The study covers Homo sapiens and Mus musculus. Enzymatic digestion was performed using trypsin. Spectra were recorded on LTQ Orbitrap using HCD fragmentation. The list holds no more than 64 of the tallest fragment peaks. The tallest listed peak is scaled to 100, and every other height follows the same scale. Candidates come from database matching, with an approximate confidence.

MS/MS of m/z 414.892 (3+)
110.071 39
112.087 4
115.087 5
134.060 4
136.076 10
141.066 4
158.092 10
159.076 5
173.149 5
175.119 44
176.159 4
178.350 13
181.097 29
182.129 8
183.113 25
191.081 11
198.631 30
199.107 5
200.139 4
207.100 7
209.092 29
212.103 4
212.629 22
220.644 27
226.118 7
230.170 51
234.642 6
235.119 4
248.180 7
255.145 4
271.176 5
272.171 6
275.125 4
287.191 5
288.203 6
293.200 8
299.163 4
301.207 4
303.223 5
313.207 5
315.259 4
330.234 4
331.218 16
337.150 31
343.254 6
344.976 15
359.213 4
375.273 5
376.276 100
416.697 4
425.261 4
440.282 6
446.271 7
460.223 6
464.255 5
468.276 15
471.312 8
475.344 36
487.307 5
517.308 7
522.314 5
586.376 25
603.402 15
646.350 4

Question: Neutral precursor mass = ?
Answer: It is 1241.654 Da, since (m/z − 1.00728) × 3 gives that value.

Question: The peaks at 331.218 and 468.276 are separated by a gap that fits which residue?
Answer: The residue mass of histidine (H) is 137.059, which matches the gap of 137.058.

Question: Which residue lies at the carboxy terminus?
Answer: R = arginine.

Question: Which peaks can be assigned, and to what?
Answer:
175.119 y1 +R
288.203 y2 +L
446.271 y4 +SA
517.308 y5 +A
646.350 y6 +E
331.218 b1 +[TMT6plex]-T
468.276 b2 +H
234.642 b2(2+)
299.163 b3(2+) +E
158.092 y1-NH3
271.176 y2-NH3
303.223 a1
440.282 a2
110.071 imm(H)
112.087 imm(R-NH3)
230.170 intact tag

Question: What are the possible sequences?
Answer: [TMT6plex]-THEEASALR
Certainty: 0.99

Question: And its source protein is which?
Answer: Neurobeachin-like protein 1 (NBEAL1, Q6ZS30, Homo sapiens), residues 1822 to 1830 (other genes whose proteins hold it: 1).